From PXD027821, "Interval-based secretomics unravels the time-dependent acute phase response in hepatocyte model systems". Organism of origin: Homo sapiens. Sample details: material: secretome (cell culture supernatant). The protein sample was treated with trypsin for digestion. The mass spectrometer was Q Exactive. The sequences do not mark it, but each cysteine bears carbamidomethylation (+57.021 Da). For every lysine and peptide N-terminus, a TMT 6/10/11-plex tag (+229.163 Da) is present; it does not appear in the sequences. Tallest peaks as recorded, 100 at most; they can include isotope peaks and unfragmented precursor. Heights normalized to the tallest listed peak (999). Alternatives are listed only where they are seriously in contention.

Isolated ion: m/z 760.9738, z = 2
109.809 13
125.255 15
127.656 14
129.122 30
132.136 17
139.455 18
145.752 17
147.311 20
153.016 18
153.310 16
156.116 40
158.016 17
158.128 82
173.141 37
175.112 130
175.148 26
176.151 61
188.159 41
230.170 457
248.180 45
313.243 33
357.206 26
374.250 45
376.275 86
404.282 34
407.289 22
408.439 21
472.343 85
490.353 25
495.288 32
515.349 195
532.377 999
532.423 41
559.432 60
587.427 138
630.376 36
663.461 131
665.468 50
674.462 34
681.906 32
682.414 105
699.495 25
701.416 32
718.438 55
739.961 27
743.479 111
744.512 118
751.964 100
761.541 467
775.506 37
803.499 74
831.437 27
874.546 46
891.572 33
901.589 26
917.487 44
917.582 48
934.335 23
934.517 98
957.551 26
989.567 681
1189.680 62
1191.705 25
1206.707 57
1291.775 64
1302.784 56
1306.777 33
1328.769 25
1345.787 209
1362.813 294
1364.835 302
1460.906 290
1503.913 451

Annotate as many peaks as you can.
532.377 = y2+ +KR; 718.438 = y4+ +AD; 934.517 = y6+ +SE; 587.427 = b1+ +K; 674.462 = b2+ +S; 803.499 = b3+ +E; 874.546 = b4+ +A; 989.567 = b5+ +D; 495.288 = b5++; 515.349 = y2-NH3+; 630.376 = y3-NH3+; 701.416 = y4-NH3+; 917.487 = y6-NH3+; 559.432 = a1+; 775.506 = a3+; 751.964 = p-H2O++; 230.170 = whole tag

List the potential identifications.
KSEADKR
ID confidence: good

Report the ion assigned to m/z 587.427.
The identity of the m/z 587.427 peak is b1+: the first residue (K), charge 1+.

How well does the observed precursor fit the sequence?
The m/z calculates to 760.9718, so the error is +2.6 ppm.

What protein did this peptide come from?
Acetyl-CoA acetyltransferase, cytosolic (ACAT2, Q9BWD1), residues 266 to 272.